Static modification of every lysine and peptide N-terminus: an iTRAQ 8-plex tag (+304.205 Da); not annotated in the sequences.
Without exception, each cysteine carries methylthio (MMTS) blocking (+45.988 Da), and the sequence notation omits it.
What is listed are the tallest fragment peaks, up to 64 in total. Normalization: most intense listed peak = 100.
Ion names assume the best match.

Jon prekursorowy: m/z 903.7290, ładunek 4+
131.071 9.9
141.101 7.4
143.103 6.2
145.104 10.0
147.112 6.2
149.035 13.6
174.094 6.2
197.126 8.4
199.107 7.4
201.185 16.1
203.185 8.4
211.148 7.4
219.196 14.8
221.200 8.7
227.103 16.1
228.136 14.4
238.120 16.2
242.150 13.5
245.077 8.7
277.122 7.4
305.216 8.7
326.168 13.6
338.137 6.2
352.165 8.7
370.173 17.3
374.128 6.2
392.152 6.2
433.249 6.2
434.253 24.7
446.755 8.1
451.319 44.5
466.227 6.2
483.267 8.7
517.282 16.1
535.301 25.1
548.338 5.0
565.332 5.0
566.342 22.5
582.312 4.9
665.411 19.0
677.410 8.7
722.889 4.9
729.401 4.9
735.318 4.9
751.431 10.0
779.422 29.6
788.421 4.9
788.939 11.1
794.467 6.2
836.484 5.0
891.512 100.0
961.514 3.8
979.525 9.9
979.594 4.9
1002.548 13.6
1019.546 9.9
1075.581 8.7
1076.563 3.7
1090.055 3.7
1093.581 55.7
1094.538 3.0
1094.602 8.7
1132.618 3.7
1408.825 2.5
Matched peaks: {"int TP": 199.107, "int PE": 227.103, "int NL": 228.136, "int LQ": 242.150, "int ED": 245.077, "int PEV": 326.168, "int NPGT": 370.173, "b1": 434.253, "y1": 451.319, "b2": 535.301, "y2-H2O": 548.338, "y2": 566.342, "y3": 665.411, "a4": 751.431, "b4": 779.422, "y4": 794.467, "y5": 891.512, "b6-H2O": 961.514, "b6": 979.525, "y6-NH3": 1002.548, "y16++": 1075.581, "b7-NH3": 1076.563, "b7": 1093.581, "y17++": 1132.618}
Interpretation: ETPFLSNPGTNLVFEDEITALQPEVDK
Chance of being right: 90%
Alternative assignments: none close
PTMs: only the fixed ones; Monoisotopic mass: 3610.8868 Da; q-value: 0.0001; Protein match: 5'-nucleotidase (NT5E, P21589); Position in protein: 180-206; Species: Homo sapiens; Residues the ladder does not order: P3-F4, L5-S6, P8-T10, L12-Q22

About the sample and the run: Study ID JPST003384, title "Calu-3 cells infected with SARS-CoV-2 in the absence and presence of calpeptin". The origin of the sample is Homo sapiens. Recorded for this sample: strain: Calu-3; material: cells. Proteins were subjected to digestion with trypsin. Which instrument? TripleTOF 5600.